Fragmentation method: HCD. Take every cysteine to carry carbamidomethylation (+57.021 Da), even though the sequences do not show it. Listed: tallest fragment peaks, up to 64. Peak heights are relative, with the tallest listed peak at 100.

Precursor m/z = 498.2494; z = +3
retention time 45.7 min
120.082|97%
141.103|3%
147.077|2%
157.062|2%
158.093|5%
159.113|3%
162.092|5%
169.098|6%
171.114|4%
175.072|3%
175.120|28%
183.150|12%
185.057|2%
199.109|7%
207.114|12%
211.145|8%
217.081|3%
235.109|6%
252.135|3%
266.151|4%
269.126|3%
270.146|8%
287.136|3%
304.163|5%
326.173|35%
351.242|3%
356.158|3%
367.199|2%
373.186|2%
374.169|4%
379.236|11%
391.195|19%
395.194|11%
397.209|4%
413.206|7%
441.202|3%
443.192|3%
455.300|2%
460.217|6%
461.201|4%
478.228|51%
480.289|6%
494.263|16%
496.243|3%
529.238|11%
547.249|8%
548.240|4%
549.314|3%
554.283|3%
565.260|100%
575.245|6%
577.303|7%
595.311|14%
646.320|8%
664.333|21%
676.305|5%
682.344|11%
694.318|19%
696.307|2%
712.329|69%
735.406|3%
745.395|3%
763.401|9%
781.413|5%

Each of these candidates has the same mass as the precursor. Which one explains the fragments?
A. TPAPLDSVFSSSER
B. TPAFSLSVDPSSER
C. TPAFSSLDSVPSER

A - TPAPLDSVFSSSER. Match counts for b and y ions: 12 for A, 7 for B and 6 for C.

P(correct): 99%
Fragment assignments: 175.120 y1, 304.163 y2, 391.195 y3, 478.228 y4, 565.260 y5, 712.329 y6, 199.109 b2, 270.146 b3, 367.199 b4, 595.311 b6, 682.344 b7, 781.413 b8, 158.093 y1-17, 287.136 y2-17, 373.186 y3-18, 374.169 y3-17, 460.217 y4-18, 461.201 y4-17, 547.249 y5-18, 694.318 y6-18, 441.202 y8-17^2, 252.135 b3-18, 577.303 b6-18, 664.333 b7-18, 763.401 b8-18, 171.114 a2, 141.103 internal PA-28, 147.077 internal SS-28, 157.062 internal SS-18, 169.098 internal PA, 175.072 internal SS, 183.150 internal PL-28, 207.114 internal FS-28, 211.145 internal PL, 217.081 internal SE, 235.109 internal FS, 266.151 internal PAP, 326.173 internal PLD, 379.236 internal PAPL, 397.209 internal APLD, 413.206 internal PLDS, 494.263 internal PAPLD, 120.082 imm(F)